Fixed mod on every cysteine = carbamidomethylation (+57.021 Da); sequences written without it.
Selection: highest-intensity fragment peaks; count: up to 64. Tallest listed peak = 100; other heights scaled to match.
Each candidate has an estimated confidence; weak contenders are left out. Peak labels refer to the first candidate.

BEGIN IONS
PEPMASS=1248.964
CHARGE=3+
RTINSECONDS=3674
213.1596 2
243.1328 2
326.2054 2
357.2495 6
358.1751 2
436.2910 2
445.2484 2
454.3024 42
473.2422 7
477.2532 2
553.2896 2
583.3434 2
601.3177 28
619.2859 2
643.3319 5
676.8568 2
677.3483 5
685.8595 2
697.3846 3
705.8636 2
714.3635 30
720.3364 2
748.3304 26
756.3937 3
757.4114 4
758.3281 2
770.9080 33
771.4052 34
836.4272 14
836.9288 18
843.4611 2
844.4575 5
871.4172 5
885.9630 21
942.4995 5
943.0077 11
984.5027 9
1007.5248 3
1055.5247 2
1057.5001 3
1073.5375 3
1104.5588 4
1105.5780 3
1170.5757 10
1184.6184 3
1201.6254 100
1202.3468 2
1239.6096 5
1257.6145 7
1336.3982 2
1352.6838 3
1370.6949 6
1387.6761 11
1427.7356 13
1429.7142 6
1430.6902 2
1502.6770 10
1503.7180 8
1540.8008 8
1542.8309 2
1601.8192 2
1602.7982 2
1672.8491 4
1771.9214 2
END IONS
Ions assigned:
- 1201.6254: y10+
- 454.3024: y4+
- 601.3177: y10++
- 748.3304: internal-PPYFNE
- 1427.7356: b13+
- 1387.6761: y12+
- 1170.5757: b10+
- 984.5027: b9+
- 1540.8008: b14+
- 473.2422: internal-MVIE
- 1257.6145: b11+
- 1370.6949: b12+
- 357.2495: y3+
- 1239.6096: b11-H2O+
- 844.4575: y7+
- 871.4172: b8+
- 1104.5588: y9+
- 697.3846: y6+
- 1352.6838: b12-H2O+
- 1007.5248: y8+
- 756.3937: b7+
- 619.2859: internal-PPYFN
- 358.1751: internal-PPY
- 243.1328: internal-IE
- 213.1596: internal-VI
- 436.2910: y4-H2O+
- 583.3434: y5+
Best candidate: LPYGPEVDIWSLGIMVIEMVDGEPPYFNEPPLK (85%)
Modifications: none; Chemical formula: C176H262N36O50S2; Intensity explained: 56%; Protein match: Serine/threonine-protein kinase PAK 4 (PAK4, O96013); Species: Homo sapiens; Precursor neutral mass: 3743.870 Da

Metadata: Sample organism: Homo sapiens. The protease here was trypsin. Fragmented by HCD.